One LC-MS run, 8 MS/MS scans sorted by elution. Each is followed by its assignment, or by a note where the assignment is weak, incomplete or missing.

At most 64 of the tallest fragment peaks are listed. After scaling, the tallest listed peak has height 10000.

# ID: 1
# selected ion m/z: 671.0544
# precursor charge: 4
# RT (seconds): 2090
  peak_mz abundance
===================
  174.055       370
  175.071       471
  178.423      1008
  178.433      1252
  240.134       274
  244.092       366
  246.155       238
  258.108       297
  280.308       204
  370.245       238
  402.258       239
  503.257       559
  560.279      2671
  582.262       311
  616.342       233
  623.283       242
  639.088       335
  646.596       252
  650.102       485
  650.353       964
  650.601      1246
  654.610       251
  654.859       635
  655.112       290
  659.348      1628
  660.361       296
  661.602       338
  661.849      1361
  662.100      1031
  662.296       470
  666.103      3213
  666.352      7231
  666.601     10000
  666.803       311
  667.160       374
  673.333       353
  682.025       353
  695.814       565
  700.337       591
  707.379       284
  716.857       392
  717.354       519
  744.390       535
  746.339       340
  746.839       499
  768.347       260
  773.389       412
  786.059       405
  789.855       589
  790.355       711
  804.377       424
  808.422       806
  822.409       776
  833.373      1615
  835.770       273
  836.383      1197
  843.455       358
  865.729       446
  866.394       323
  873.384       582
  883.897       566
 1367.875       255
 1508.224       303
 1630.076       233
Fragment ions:
695.81: y12^2+
746.34: y13^2+ +T
789.86: y14^2+ +S
833.37: y15^2+ +S
883.90: y16^2+ +T
836.38: y22^3+
175.07: b2 +SS
768.35: b7
244.09: b3-18
666.80: prec-17^4+
746.84: y13^2+ M+1
790.36: y14^2+ M+1
Suggested sequence: SSSYSKQFTSSTSYNRGDSTFESK
Probability: 90%
Formula: C113H169N31O45

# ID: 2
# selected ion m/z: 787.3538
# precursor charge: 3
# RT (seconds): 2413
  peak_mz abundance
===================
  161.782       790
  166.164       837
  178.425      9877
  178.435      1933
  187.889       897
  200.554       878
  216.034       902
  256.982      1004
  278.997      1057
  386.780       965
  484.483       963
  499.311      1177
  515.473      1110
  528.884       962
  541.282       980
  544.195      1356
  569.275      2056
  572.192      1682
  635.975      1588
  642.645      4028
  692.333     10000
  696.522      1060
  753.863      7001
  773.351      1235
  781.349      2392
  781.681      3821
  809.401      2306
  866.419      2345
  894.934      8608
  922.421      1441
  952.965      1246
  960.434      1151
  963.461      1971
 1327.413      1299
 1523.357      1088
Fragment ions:
809.40: y15^2+
866.42: y16^2+ +N
894.93: y17^2+ +G
963.46: y18^2+ +H
642.65: y18^3+
572.19: b4
544.20: a4
781.35: prec-18^3+
781.68: prec-17^3+
Suggested sequence: [-17.0265]-QC[+57.0215]YHGNGQSYRGTFSTTVTGR
Probability: 60%

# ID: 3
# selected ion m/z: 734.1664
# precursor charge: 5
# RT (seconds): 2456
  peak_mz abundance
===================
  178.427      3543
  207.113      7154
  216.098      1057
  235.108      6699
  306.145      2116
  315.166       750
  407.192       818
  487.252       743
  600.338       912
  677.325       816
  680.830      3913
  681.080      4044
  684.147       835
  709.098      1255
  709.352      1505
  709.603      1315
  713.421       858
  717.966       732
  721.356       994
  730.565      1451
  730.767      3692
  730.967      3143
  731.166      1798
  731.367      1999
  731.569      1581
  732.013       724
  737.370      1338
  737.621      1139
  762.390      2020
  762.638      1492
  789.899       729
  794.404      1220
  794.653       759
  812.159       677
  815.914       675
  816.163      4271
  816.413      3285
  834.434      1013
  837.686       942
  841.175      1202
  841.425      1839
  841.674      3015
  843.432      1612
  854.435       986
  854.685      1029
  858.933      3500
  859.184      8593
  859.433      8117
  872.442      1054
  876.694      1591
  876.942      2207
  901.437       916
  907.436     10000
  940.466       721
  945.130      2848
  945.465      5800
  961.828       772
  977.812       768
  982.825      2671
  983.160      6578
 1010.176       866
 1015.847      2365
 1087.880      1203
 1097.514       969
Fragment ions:
1097.51: y19^2+
732.01: y19^3+
907.44: y24^3+
945.13: y25^3+ +L
982.83: y26^3+ +L
1015.85: y27^3+ +V
235.11: b2 +YA
306.15: b3 +A
407.19: b4 +T
721.36: b7 +SQV
834.43: b8 +L
945.47: b18-17^2+
207.11: a2
730.57: prec-18^5+
730.77: prec-17^5+
315.17: internal-SQV
730.97: prec-17^5+ M+1
731.17: prec-17^5+ M+2
731.37: prec-17^5+ M+3
983.16: y26^3+ M+1
Suggested sequence: YAATSQVLLPSKDVM[+15.9949]QGTDEHVVC[+57.0215]KVQHPNGNK
Probability: 90%
Formula: C156H252N46O52S2

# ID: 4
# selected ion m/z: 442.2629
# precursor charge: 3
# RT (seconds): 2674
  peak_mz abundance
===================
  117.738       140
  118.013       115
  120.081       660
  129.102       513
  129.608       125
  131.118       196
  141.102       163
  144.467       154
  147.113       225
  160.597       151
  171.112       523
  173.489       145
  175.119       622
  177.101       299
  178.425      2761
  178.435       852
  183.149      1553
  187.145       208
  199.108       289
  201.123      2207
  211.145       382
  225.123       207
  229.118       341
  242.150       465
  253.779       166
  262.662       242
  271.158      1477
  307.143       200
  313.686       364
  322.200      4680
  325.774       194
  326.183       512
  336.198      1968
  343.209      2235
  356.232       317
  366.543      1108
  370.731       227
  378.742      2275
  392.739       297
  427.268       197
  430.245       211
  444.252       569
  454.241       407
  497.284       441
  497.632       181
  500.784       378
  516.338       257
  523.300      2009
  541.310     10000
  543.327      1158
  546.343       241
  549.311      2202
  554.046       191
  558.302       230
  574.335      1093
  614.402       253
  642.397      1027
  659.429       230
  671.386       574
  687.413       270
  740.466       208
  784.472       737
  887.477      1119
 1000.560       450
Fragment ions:
175.12: y1 +R
343.21: y3 +PA
444.25: y4 +T
541.31: y5 +P
271.16: y5^2+
242.15: b2 +LQ
427.27: b4 +KG
574.34: b5 +F
671.39: b6 +P
336.20: b6^2+
784.47: b7 +L
392.74: b7^2+
326.18: y3-17
523.30: y5-18
225.12: b2-17
546.34: a5
171.11: internal-PT-28
183.15: internal-PL-28
199.11: internal-PT
211.15: internal-PL
430.25: internal-KGFP
120.08: Imm-F
Suggested sequence: LQKGFPLPTPAR
Probability: 99%
Formula: C62H101N17O15

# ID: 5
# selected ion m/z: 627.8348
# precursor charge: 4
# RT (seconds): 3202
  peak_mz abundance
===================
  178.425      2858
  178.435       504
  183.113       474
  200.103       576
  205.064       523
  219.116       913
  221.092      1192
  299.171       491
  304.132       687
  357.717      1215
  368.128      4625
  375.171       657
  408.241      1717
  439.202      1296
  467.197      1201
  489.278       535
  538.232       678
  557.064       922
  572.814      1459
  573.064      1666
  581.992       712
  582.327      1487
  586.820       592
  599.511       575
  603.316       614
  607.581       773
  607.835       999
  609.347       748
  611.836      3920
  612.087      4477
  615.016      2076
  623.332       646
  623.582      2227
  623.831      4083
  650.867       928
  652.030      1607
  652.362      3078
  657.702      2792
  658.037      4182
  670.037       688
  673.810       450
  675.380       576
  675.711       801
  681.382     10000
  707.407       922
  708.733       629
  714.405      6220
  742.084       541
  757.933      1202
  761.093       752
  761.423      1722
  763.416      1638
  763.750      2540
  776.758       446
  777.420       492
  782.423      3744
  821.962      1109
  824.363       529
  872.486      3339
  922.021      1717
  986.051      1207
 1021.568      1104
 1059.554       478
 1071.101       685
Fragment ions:
489.28: y4
357.72: y6^2+ +PK
408.24: y7^2+ +T
1059.55: y9 +ED
586.82: y10^2+ +L
650.87: y11^2+ +K
707.41: y12^2+ +L
757.93: y13^2+ +T
821.96: y14^2+ +Q
872.49: y15^2+ +T
581.99: y15^3+
922.02: y16^2+ +V
615.02: y16^3+
986.05: y17^2+ +Q
657.70: y17^3+
1021.57: y18^2+ +A
681.38: y18^3+
1071.10: y19^2+ +V
714.41: y19^3+
763.42: y20^3+ +M[+15.9949]
572.81: y20^4+
782.42: y21^3+ +G
221.09: b2 +YG
368.13: b3 +M[+15.9949]
467.20: b4 +V
538.23: b5 +A
304.13: b3-64
439.20: a4
611.84: prec-64^4+
623.33: prec-18^4+
623.58: prec-17^4+
200.10: internal-AQ
205.06: internal-GM[+15.9949]
299.17: internal-VAQ
375.17: internal-GM[+15.9949]VA
573.06: y20^4+ M+1
582.33: y15^3+ M+1
612.09: prec-64^4+ M+1
623.83: prec-17^4+ M+1
658.04: y17^3+ M+1
763.75: y20^3+ M+1
Suggested sequence: YGM[+15.9949]VAQVTQTLKLEDTPKINSR
Probability: 99%
Formula: C108H182N30O36S

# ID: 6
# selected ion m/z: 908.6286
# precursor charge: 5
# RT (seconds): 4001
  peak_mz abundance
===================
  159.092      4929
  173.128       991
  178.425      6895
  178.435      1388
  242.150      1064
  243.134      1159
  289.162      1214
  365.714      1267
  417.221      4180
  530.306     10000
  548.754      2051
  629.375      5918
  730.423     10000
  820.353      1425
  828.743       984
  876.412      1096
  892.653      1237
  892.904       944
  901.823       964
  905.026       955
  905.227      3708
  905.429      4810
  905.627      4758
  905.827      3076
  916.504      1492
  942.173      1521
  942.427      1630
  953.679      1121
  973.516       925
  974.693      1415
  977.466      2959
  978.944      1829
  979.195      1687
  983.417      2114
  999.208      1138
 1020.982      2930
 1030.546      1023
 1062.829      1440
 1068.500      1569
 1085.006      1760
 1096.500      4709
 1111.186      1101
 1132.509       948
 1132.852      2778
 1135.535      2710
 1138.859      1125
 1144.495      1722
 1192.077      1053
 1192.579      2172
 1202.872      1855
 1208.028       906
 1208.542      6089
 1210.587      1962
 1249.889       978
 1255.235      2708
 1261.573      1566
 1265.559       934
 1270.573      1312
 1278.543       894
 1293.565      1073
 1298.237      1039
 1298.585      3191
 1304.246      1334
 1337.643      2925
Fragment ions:
289.16: y2 +NR
417.22: y3 +Q
530.31: y4 +I
629.38: y5 +V
730.42: y6 +T
365.71: y6^2+
916.50: y7 +W
973.52: y8 +G
1030.55: y9 +G
820.35: b8
983.42: b9 +Y
1096.50: b10 +L
548.75: b10^2+
1337.64: b12 +IQ
1132.51: b29^3+
1208.54: b32^3+ +NGG
1270.57: b33^3+ +W
1304.25: b34^3+ +T
1068.50: a10
905.03: prec-18^5+
905.23: prec-17^5+
1135.54: prec^4+
242.15: internal-IQ
159.09: Imm-W
905.43: prec-17^5+ M+1
905.63: prec-17^5+ M+2
905.83: prec-17^5+ M+3
1132.85: b29^3+ M+1
Suggested sequence: KGGETSEMYLIQPDSSVKPYRVYC[+57.0215]DM[+15.9949]NTENGGWTVIQNR
Probability: 90%
Formula: C194H300N54O66S3

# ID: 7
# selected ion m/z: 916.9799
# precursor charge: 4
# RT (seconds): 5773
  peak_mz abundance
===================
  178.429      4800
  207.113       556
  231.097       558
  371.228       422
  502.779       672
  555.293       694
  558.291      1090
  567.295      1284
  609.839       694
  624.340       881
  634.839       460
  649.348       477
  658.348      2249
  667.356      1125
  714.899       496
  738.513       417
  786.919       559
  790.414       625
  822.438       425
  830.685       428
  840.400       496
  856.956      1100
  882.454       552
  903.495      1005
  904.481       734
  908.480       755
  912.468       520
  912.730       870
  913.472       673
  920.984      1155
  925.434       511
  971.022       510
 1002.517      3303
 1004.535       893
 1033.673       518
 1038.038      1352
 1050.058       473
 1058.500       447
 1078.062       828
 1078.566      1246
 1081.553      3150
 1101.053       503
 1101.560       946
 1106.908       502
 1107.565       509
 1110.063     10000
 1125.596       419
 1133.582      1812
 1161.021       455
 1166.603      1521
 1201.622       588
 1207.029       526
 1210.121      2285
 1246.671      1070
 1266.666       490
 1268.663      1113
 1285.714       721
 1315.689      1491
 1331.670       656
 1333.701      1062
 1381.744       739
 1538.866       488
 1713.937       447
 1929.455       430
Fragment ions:
555.29: y4
1268.66: y11
634.84: y11^2+
1381.74: y12 +L
856.96: y15^2+ +AM[+15.9949]I
920.98: y16^2+ +Q
1002.52: y17^2+ +Y
1038.04: y18^2+ +A
1081.55: y19^2+ +S
1110.06: y20^2+ +G
1166.60: y21^2+ +L
1210.12: y22^2+ +S
1266.67: y23^2+ +L
790.41: b8
903.50: b9 +L
1004.54: b10 +T
502.78: b10^2+
1133.58: b11 +E
567.30: b11^2+
1246.67: b12 +L
1333.70: b13 +S
667.36: b13^2+
1078.06: y20-64^2+
1101.05: y20-18^2+
1101.56: y20-17^2+
558.29: b11-18^2+
1315.69: b13-18
658.35: b13-18^2+
714.90: b14-18^2+
786.92: b16-18^2+
822.44: b17-18^2+
207.11: a2
912.47: prec-18^4+
912.73: prec-17^4+
231.10: internal-TE
371.23: internal-LSLG
1078.57: y20-64^2+ M+1
Suggested sequence: FSLDGKAALTELSLGSAYQAM[+15.9949]ILGVDSKNIFNFK
Probability: 90%
Formula: C166H262N40O51S

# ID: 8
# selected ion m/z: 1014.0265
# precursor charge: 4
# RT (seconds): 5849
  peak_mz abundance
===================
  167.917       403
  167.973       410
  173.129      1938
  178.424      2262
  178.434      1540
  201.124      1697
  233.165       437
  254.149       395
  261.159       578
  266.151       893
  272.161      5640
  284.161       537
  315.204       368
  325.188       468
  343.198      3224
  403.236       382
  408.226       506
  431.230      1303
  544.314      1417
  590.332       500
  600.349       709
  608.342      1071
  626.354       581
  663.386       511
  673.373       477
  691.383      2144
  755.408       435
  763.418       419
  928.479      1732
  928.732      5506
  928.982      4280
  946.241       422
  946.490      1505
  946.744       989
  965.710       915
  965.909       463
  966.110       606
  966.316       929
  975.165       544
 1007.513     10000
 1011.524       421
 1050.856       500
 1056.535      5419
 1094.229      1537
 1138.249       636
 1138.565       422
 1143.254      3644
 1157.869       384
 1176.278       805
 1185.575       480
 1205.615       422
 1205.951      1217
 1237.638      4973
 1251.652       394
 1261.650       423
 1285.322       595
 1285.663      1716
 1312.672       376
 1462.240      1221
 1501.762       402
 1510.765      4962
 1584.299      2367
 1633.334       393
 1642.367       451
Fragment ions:
600.35: y5
763.42: y6 +Y
1138.57: y9 +NNF
1251.65: y10 +L
1312.67: y23^2+
1462.24: y26^2+ +PSD
975.17: y26^3+
1510.77: y27^2+ +P
1007.51: y27^3+
1584.30: y28^2+ +F
1056.54: y28^3+
1094.23: y29^3+ +I
1143.25: y30^3+ +F
1176.28: y31^3+ +V
1237.64: y33^3+ +PS
946.24: y34^4+ +A
201.12: b2 +TV
272.16: b3 +A
343.20: b4 +A
626.35: b7 +PSV
1501.76: y27-18^2+
254.15: b3-18
325.19: b4-18
608.34: b7-18
755.41: b8-18
173.13: a2
315.20: a4
233.17: internal-FI-28
261.16: internal-FI
266.15: internal-PSV-18
284.16: internal-PSV
408.23: internal-FIF
431.23: internal-PSVF
544.31: internal-PSVFI
691.38: internal-PSVFIF
946.49: y34^4+ M+1
946.74: y34^4+ M+2
Suggested sequence: TVAAPSVFIFPPSDEQLKSGTASVVC[+57.0215]LLNNFYPREAK
Probability: 90%
Formula: C184H286N46O55S

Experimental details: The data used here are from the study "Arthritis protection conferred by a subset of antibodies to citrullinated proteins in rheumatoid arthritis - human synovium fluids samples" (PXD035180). Organism: Homo sapiens. Experimental condition: material: synovial fluid, immunoprecipitated; clinical group: rheumatoid arthritis. enzyme=trypsin. Instrument: Orbitrap Fusion Lumos; fragmentation: HCD.